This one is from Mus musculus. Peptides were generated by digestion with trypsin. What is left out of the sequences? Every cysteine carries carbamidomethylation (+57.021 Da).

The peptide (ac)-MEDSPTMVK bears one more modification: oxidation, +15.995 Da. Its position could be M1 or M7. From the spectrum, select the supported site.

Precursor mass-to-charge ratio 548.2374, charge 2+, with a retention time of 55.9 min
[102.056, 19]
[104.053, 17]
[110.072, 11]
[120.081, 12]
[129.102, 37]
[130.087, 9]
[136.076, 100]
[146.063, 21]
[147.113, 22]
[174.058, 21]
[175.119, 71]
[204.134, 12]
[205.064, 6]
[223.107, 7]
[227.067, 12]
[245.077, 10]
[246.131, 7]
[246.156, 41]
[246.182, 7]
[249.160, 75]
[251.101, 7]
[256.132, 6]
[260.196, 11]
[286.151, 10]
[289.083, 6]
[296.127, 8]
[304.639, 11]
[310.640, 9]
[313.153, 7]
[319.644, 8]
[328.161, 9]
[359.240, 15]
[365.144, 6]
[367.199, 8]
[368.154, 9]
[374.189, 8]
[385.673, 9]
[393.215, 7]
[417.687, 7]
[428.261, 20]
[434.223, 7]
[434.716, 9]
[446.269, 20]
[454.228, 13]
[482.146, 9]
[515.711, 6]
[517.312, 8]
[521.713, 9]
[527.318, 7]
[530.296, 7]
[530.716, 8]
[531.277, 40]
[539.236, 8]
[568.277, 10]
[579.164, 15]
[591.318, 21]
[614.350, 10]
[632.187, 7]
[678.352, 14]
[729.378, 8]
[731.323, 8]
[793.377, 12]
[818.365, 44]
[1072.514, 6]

For b1 at 174.058, y5 at 591.318 and y6 at 678.352, M7 gives a match and placement on M1 gives none. The location is M7: (ac)-MEDSPTM(ox)VK.

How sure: very strong, 99%
Peak identities: imm(E) at 102.056, imm(M) at 104.053, y1-H2O at 129.102, y1-NH3 at 130.087, a1 at 146.063, y1 at 147.113, b1 at 174.058, y2 at 246.182, y3 at 393.215, y5-CH4SO at 527.318, precursor-H2O++ at 539.236, y5 at 591.318, y6-CH4SO at 614.350, y6 at 678.352, y7-CH4SO at 729.378, y7 at 793.377